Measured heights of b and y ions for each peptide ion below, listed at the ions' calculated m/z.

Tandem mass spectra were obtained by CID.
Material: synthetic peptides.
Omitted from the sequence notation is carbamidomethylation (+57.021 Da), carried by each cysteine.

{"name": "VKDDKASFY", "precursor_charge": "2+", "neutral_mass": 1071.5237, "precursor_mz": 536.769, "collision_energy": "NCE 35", "mz": [182.081, 228.171, 229.616, 329.150, 343.198, 372.698, 416.182, 423.187, 446.232, 458.225, 487.219, 586.320, 615.314, 657.357, 730.341, 744.389, 845.368, 891.457, 973.463], "intensity": [90, 150, 10, 100, 60, 10, 20, 20, 240, 80, 639, 60, 60, 80, 130, 90, 999, 180, 20], "ion": ["y1", "b2", "b4++", "y2", "b3", "b7++", "y3", "y7++", "b8++", "b4", "y4", "b5", "y5", "b6", "y6", "b7", "y7", "b8", "y8"]}

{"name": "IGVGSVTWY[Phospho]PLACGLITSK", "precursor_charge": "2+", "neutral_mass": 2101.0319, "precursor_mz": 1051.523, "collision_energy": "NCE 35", "mz": [335.193, 414.235, 448.277, 513.303, 561.361, 614.351, 618.382, 744.852, 778.413, 795.375, 800.430, 844.910, 849.450, 888.426, 962.534, 966.470, 994.981, 1043.460, 1059.587, 1140.513, 1253.597, 1302.616, 1324.634, 1484.664, 1488.696, 1541.686, 1589.743, 1654.770, 1688.812, 1767.854, 1775.844, 1832.865, 1868.902, 1955.934], "intensity": [70, 20, 70, 80, 30, 50, 130, 80, 320, 50, 90, 60, 270, 60, 80, 110, 120, 70, 879, 10, 140, 869, 100, 60, 609, 10, 999, 40, 90, 150, 20, 10, 10, 10], "ion": ["y3", "b5", "y4", "b6", "y5", "b7", "y6", "y12++", "y7", "y13++", "b8", "y14++", "y8", "y15++", "y9", "y17++", "y18++", "b9", "y10", "b10", "b11", "y11", "b12", "b13", "y12", "b14", "y13", "b15", "y14", "b16", "y15", "y16", "b17", "b18"]}

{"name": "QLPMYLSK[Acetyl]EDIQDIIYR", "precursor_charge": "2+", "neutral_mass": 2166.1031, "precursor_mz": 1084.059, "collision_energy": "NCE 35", "mz": [338.182, 451.266, 564.350, 633.307, 679.377, 680.844, 746.391, 767.909, 807.436, 833.423, 849.441, 915.471, 920.520, 963.487, 997.003, 1003.528, 1020.030, 1035.547, 1132.571, 1164.589, 1247.598, 1334.695, 1360.682, 1421.727, 1488.740, 1534.811, 1603.767, 1697.875, 1716.851, 1828.915, 1829.935, 1925.968], "intensity": [60, 140, 90, 30, 130, 10, 50, 10, 180, 40, 50, 20, 110, 999, 20, 50, 110, 230, 50, 220, 40, 140, 70, 420, 30, 170, 30, 40, 60, 10, 60, 50], "ion": ["y2", "y3", "y4", "b5", "y5", "b11++", "b6", "y12++", "y6", "b7", "y13++", "b15++", "y7", "y15++", "b16++", "b8", "y16++", "y8", "b9", "y9", "b10", "y10", "b11", "y11", "b12", "y12", "b13", "y13", "b14", "y14", "b15", "y15"]}